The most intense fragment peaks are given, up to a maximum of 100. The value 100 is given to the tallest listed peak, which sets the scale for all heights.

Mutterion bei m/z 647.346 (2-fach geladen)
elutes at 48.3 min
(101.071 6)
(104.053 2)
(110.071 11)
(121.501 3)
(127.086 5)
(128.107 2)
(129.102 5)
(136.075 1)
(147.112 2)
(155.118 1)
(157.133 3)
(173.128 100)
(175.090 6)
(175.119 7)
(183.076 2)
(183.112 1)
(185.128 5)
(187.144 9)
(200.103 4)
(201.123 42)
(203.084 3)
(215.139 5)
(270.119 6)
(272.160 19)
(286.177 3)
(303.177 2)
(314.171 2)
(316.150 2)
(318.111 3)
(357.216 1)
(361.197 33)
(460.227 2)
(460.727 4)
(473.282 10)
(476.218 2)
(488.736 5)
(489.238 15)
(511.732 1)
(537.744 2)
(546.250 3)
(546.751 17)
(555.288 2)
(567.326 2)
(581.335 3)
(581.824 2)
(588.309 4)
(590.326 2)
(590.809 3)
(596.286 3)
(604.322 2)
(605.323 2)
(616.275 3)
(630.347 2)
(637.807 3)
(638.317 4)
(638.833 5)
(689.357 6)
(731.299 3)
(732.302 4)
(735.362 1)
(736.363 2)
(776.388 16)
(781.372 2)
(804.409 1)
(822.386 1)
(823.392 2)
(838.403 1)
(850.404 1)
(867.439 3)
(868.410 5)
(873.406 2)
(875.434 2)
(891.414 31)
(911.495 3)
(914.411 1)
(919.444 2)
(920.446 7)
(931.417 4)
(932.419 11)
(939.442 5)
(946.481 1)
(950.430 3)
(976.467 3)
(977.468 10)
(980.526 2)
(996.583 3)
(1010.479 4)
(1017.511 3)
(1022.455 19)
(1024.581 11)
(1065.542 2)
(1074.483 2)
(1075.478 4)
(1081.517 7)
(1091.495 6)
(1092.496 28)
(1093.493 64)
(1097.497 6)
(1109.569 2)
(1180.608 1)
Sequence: LAELNDRVIHN
Estimated probability: 0.90
PTMs: none | Chemical formula: C55H92N18O18
Annotated peaks: {"110.07": "imm H", "157.13": "a2", "185.13": "b2", "270.12": "y2", "286.18": "a3", "314.17": "b3", "555.29": "y9++", "590.81": "y10++", "638.32": "b6-H2O", "638.83": "p-NH3++", "867.44": "y7", "911.50": "b8", "980.53": "y8", "996.58": "a9", "1024.58": "b9", "1109.57": "y9", "1180.61": "y10"}
Probable second peptide in the scan: TVAMDSTDGLQR (2+), giving y1 175.12, b2 201.12, b3 272.16, y2 303.18, y4 473.28, y5 588.31, y6 689.36, y7 776.39, y8 891.41, y9 1022.46, y10 1093.49

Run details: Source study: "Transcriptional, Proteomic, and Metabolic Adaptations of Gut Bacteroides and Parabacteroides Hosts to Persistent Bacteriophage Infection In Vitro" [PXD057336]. Enzymatic digestion was performed using trypsin. Data were collected with HCD fragmentation on Orbitrap Exploris 480.